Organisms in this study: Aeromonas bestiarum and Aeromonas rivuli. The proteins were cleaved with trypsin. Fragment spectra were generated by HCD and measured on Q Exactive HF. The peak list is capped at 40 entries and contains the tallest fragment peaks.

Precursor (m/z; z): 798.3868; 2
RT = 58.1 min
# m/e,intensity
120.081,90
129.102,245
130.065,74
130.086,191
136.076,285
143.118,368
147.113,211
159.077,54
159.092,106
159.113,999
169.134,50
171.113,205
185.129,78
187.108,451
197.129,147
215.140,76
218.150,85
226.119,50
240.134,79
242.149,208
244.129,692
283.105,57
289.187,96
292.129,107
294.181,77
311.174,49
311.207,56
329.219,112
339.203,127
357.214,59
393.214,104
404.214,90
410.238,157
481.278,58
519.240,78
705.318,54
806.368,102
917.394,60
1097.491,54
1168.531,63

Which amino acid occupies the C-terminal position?
Lysine, symbol K.

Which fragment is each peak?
[(159.113, "a2+"), (244.129, "b3+"), (187.108, "b2+"), (143.118, "int. GL-CO"), (136.076, "immonium Y"), (129.102, "y1-H2O+"), (147.113, "y1+"), (242.149, "int. GLA"), (171.113, "int. GL"), (130.086, "y1-NH3+"), (410.238, "b5-H2O+"), (339.203, "b4-H2O+"), (329.219, "a4+"), (292.129, "int. YQ"), (159.092, "immonium W"), (806.368, "y7+"), (289.187, "y3+"), (404.214, "y4+"), (218.150, "y2+"), (519.240, "y5+"), (185.129, "int. LA"), (1168.531, "y10+"), (917.394, "y8-NH3+"), (357.214, "b4+"), (481.278, "b6-H2O+"), (1097.491, "y9+"), (705.318, "y6+"), (226.119, "b3-H2O+")]

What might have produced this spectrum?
{"SVGLAAYQTWDDAAK": "99%"}